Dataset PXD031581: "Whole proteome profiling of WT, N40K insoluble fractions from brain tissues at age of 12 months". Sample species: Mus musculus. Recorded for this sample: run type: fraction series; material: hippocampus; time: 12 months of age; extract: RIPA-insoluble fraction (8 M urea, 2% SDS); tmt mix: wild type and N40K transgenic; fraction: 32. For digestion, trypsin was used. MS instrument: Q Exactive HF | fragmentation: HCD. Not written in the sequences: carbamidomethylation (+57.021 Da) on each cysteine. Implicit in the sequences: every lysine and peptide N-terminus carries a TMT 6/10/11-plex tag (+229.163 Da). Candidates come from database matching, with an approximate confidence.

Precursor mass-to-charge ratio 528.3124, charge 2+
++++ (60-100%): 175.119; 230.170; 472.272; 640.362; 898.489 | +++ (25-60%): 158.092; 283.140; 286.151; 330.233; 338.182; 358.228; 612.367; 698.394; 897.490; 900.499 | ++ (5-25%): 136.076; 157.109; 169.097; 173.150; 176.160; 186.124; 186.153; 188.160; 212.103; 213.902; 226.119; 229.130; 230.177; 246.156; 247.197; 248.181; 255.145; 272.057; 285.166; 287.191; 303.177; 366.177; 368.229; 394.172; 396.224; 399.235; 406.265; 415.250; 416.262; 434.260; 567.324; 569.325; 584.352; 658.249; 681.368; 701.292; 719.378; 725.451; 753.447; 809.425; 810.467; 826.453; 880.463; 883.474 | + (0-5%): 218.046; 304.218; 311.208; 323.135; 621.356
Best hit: QGGPAIGAR, secure
Mods: only the fixed ones
Chemical formula: C42[13C]4H79N14[15N]O13
Intensity explained: 63%
Backbone bonds with an ion: 8 of 8
Protein's organism: Mus musculus
Residues the ladder does not order: none
Peak assignments: y1-H2O (157.109), y1-NH3 (158.092), int(PA) (169.097), y1 (175.119), int(GGP) (212.103), int(GPA) (226.119), y2-NH3 (229.130), whole tag (230.170), y2 (246.156), int(GGPA) (283.140), y3-H2O (285.166), y3-NH3 (286.151), y3 (303.177), a1 (330.233), b1 (358.228), y4-NH3 (399.235), b2 (415.250), y4 (416.262), b3 (472.272), y6-NH3 (567.324), b4 (569.325), y6 (584.352), a5 (612.367), b5 (640.362), y8-NH3 (681.368), y8 (698.394), a6 (725.451), b6 (753.447), b7 (810.467)